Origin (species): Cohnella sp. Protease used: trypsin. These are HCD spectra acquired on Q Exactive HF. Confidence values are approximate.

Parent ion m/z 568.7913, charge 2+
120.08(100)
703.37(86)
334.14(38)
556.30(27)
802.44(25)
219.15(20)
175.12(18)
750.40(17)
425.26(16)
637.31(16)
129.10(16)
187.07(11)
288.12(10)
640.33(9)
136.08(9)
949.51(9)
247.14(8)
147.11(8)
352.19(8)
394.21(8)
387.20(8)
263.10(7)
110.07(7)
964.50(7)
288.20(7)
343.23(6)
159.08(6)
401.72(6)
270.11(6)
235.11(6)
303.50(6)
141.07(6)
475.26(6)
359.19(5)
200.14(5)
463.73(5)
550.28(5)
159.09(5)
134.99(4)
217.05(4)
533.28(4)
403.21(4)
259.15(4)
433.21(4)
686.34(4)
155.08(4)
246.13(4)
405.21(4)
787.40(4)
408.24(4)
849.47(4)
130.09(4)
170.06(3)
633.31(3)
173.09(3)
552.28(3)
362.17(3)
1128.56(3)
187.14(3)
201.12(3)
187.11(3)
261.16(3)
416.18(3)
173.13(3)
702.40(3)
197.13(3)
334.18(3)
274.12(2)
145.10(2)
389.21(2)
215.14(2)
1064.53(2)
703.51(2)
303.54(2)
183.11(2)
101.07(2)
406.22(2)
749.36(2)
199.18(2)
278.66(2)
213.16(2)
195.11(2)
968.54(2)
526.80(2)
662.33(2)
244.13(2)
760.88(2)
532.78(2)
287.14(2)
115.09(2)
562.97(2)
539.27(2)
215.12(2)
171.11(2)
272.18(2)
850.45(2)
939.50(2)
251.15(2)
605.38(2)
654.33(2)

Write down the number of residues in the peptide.
It contains 10 residues.

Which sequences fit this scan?
ATDVLSFPMR [99%]

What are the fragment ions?
imm F 120.08
a(2) 145.10
b(2)-H2O 155.08
b(2) 173.09
y(1) 175.12
b(3)-H2O 270.11
b(3) 288.12
y(3) 403.21
y(9)^2+ 533.28
y(4) 550.28
y(5) 637.31
y(6) 750.40
y(7) 849.47
y(8) 964.50
Likely also present: ADFVFMHLR (2+), giving b(2) 187.07, y(2) 288.20, b(3) 334.14, y(3) 425.26, b(4) 433.21, y(4) 556.30, y(5) 703.37, y(6) 802.44, y(7) 949.51